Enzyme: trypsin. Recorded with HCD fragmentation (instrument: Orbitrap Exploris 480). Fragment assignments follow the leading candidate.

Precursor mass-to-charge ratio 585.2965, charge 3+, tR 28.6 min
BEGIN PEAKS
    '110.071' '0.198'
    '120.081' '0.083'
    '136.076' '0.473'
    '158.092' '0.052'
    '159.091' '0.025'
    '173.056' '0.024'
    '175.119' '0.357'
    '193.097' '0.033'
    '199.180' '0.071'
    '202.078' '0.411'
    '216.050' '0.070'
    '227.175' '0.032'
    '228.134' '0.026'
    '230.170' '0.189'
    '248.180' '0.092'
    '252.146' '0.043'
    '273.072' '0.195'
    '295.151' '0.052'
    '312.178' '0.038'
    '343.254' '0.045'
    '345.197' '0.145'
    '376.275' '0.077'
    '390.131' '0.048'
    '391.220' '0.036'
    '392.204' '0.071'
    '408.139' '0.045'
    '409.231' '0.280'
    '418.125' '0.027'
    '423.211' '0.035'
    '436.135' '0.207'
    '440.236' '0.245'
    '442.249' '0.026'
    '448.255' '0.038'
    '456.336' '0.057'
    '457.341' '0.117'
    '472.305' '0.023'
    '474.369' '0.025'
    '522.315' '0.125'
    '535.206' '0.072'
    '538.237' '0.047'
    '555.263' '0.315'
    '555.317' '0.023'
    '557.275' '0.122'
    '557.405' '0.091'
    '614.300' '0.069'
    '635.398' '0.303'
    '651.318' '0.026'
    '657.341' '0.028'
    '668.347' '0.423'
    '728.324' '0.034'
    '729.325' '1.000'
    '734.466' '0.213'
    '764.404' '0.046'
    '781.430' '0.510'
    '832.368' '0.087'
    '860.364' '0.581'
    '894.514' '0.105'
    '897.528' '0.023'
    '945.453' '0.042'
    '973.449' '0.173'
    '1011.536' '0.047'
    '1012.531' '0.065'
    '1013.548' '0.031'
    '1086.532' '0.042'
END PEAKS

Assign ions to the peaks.
175.119 (y1 +R), 312.178 (y2 +H), 440.236 (y3 +Q), 555.263 (y4 +D), 668.347 (y5 +I), 781.430 (y6 +L), 391.220 (y6(2+)), 894.514 (y7 +I), 345.197 (b1 +(+229.16)-D), 442.249 (b2 +P), 557.275 (b3 +D), 614.300 (b4 +G), 729.325 (b5 +N(+0.98)), 860.364 (b6 +M), 973.449 (b7 +I), 1086.532 (b8 +L), 158.092 (y1-NH3), 295.151 (y2-NH3), 423.211 (y3-NH3), 538.237 (y4-NH3), 651.318 (y5-NH3), 764.404 (y6-NH3), 832.368 (a6), 945.453 (a7), 173.056 (int. DG), 199.180 (int. IL-CO), 227.175 (int. IL), 110.071 (H immonium), 230.170 (intact tag)

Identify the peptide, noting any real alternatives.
{"(+229.16)-DPDGN(+0.98)MILIDQHR": 0.99}

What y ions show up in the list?
y1, y2, y3, y4, y5, y6 and y7.

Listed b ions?
b1, b2, b3, b4, b5, b6, b7 and b8.

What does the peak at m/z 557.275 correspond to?
The peak at m/z 557.275 is the ion b3, which here means the first 3 residues (DPD), charge 1+.

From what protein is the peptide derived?
VOC family protein (EG352_06370, A0AAD0YUK6, Chryseobacterium indologenes), residues 111 to 123 (other genes whose proteins hold it: 5).